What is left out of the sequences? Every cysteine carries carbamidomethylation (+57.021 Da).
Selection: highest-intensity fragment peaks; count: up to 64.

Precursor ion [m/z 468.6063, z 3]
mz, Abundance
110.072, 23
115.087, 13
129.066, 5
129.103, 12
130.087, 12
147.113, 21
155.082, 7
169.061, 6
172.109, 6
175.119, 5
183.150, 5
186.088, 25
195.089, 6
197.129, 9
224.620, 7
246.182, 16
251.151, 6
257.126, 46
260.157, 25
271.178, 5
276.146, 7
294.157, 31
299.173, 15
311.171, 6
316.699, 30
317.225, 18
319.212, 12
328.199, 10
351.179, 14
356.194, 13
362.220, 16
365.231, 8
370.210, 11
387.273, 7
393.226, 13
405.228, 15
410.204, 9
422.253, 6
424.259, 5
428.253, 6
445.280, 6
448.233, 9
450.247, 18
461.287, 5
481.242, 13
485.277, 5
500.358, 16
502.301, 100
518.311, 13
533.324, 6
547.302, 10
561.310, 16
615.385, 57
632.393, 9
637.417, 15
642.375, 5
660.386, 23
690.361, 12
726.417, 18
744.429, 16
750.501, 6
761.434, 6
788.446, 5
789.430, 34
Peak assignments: 147.113 (y1); 246.182 (y2); 445.280 (y4); 502.301 (y5); 615.385 (y6); 744.429 (y7); 294.157 (b3); 393.226 (b4); 450.247 (b5); 547.302 (b6); 660.386 (b7); 789.430 (b8); 130.087 (y1-NH3); 428.253 (y4-NH3); 485.277 (y5-NH3); 276.146 (b3-H2O); 642.375 (b7-H2O); 129.103 (a2); 365.231 (a4); 422.253 (a5); 632.393 (a7); 761.434 (a8); 155.082 (internal GP); 186.088 (internal GQ); 195.089 (internal GH); 257.126 (internal GQA); 299.173 (internal IGQ); 351.179 (internal GHVG); 356.194 (internal GQAV); 370.210 (internal IGQA); 110.072 (imm. H)
Assignment: VGHVGPLQ[Deamidated]IGQAVK [99%]
Molecular formula: C63H106N18O18
Calculated monoisotopic mass: 1402.7932 Da
Error: +2.7 ppm
Backbone bonds with an ion: 10 of 13

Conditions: Species of origin: Homo sapiens. The digesting enzyme was trypsin. The peptide ions were fragmented by HCD.